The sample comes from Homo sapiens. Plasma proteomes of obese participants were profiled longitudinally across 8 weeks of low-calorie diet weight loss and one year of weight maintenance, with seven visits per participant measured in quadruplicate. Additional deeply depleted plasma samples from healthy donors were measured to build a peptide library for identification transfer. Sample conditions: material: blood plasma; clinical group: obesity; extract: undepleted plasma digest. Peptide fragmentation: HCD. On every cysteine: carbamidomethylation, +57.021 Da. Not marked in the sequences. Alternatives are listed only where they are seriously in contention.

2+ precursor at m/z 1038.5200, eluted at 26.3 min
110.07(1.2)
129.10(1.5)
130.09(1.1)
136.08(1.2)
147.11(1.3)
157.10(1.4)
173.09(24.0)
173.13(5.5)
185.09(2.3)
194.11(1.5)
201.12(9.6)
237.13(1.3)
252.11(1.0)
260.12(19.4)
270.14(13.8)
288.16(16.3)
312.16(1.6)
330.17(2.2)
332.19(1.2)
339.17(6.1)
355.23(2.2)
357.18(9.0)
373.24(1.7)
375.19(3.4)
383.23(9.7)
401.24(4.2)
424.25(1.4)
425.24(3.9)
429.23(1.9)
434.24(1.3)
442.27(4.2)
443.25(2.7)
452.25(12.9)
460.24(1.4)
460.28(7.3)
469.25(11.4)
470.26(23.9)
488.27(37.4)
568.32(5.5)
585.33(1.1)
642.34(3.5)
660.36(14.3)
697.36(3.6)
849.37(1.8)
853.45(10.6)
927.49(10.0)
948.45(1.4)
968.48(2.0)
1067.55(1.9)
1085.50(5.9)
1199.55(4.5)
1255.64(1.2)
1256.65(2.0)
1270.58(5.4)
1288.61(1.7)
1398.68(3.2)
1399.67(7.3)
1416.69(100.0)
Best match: [+42.0106]-EVKFNWYVDGVEVHNAK
Estimated confidence: 90%
Mods: acetylation on the N-terminus
Elemental formula: C96H138N24O28
Calculated monoisotopic mass: 2075.0112 Da
Matched intensity: 37%
Order not shown by the fragments: E1-N5, W6-Y7, G10-V11, N15-A16
Peak labels: 110.07 = immonium H, 129.10 = y1-H2O, 130.09 = y1-NH3, 136.08 = immonium Y, 147.11 = y1, 201.12 = y2-NH3, 332.19 = y3, 469.25 = y4, 568.32 = y5, 697.36 = y6, 853.45 = y8, 968.48 = y9, 1067.55 = y10, 1398.68 = y12-H2O, 1399.67 = y12-NH3, 1416.69 = y12